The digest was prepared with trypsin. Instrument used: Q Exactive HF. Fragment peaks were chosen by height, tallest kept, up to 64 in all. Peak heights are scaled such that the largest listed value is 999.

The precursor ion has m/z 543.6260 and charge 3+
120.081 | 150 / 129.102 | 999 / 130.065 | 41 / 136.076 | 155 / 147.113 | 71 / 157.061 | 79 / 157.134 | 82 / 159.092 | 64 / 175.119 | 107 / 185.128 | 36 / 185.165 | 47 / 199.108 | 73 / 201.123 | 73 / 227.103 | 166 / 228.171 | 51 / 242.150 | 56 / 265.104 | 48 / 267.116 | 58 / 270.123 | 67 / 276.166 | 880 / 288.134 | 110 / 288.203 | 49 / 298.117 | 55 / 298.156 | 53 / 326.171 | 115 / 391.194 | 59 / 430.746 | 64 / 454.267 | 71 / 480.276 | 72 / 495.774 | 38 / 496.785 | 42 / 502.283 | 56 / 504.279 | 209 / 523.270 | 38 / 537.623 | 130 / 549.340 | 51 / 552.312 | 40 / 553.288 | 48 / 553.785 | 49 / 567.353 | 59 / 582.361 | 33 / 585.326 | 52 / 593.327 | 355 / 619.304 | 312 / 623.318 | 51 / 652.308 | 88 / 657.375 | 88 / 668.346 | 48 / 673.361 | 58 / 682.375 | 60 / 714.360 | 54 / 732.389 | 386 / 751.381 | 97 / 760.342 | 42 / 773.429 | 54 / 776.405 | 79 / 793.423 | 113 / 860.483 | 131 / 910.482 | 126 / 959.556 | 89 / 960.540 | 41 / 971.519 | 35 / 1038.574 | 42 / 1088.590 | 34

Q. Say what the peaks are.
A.
175.119 → y1 +R
276.166 → y2 +T
391.194 → y3 +D
504.279 → y4 +L
619.304 → y5 +D
732.389 → y6 +L
860.483 → y7 +K
430.746 → y7++
959.556 → y8 +V
480.276 → y8++
1088.590 → y9 +E
593.327 → y10++ +P
657.375 → y11++ +K
298.117 → b2-H2O
523.270 → b4-H2O
652.308 → b5-H2O
751.381 → b6-H2O
496.785 → b8-H2O++
668.346 → b11-H2O++
288.134 → a2
537.623 → p-H2O+++
199.108 → int. PE-CO
227.103 → int. PE
228.171 → int. VK
326.171 → int. PEV
454.267 → int. KPEV
567.353 → int. PEVKL
682.375 → int. PEVKLD
159.092 → immonium W

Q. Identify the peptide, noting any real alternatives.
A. EWKPEVKLDLDTR, 99%

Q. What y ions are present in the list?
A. y1, y2, y3, y4, y5, y6, y7, y8, y9, y10 and y11.